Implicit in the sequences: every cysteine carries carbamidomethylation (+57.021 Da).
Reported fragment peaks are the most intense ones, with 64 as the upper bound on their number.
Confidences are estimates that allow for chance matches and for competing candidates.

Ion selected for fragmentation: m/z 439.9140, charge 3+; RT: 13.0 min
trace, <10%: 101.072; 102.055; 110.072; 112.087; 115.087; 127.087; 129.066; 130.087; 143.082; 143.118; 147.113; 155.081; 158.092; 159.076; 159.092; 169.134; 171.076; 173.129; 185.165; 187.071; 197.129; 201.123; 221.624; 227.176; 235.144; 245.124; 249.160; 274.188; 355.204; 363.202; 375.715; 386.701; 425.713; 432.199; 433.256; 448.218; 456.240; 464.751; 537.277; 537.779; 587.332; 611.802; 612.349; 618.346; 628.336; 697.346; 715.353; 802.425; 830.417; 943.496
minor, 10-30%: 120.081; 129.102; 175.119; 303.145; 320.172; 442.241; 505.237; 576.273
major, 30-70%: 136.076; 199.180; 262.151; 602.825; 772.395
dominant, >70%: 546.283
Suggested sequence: IIYRPVAGGESR, near certain, 99%
Elemental formula: C58H96N18O17
Theoretical neutral mass: 1316.7201 Da
Share of listed intensity explained: 66%
Bonds covered: 9 of 11
From protein: Collagen alpha-1(XII) chain (COL12A1, Q99715)
Location: 755-766
Neutral mass: 1316.720 Da
Identified fragments: 175.12 y1, 262.15 y2, 448.22 y4, 505.24 y5, 576.27 y6, 772.40 y8, 386.70 y8++, 464.75 y9++, 546.28 y10++, 602.83 y11++, 227.18 b2, 158.09 y1-NH3, 245.12 y2-NH3, 456.24 y9-NH3++, 537.28 y10-H2O++, 199.18 a2, 101.07 int(AG-CO), 129.07 int(AG), 159.08 int(GE-CO), 169.13 int(PV-CO), 187.07 int(GE), 197.13 int(PV), 320.17 int(YR), 433.26 int(IYR), 102.06 imm(E), 112.09 imm(R-NH3), 136.08 imm(Y), 537.78 y10-H2O++ 13C

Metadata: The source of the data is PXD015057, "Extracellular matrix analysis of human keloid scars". The sample was sourced from Homo sapiens. Experimental condition: material: dermis (de-epithelialized skin); extract: 0.5 M sodium chloride (loosely bound ECM fraction). Proteins were proteolysed with trypsin. The instrument used was Q Exactive.